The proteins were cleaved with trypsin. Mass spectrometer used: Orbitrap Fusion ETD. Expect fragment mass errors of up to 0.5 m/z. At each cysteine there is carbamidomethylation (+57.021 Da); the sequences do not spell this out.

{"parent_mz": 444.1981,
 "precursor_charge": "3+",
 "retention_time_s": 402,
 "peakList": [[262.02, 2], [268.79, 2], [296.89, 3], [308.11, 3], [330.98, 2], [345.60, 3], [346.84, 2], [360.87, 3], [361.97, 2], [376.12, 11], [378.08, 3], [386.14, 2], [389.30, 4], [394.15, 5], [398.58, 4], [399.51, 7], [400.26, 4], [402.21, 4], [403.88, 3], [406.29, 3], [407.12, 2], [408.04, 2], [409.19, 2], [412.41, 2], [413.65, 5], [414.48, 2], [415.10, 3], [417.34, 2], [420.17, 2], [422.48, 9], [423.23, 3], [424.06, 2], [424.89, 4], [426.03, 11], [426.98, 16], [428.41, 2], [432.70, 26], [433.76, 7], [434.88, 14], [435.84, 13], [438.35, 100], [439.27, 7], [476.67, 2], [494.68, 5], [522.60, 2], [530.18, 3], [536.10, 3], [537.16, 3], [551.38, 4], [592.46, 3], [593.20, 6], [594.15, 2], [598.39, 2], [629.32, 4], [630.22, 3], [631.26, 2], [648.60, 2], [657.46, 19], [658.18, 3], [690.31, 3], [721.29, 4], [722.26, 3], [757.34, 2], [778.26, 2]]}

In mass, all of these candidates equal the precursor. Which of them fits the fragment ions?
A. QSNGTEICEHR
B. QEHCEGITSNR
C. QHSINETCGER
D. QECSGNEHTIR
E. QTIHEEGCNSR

QTIHEEGCNSR, choice E. How many b and y ions does each candidate match? 1 for A, 2 for B, 3 for C, 4 for D and 12 for E.

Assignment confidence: 99%
Peak identities: 376.12 y3; 426.03 y7++; 438.35 prec-H2O+++; 593.20 y5; 594.15 y5 isotope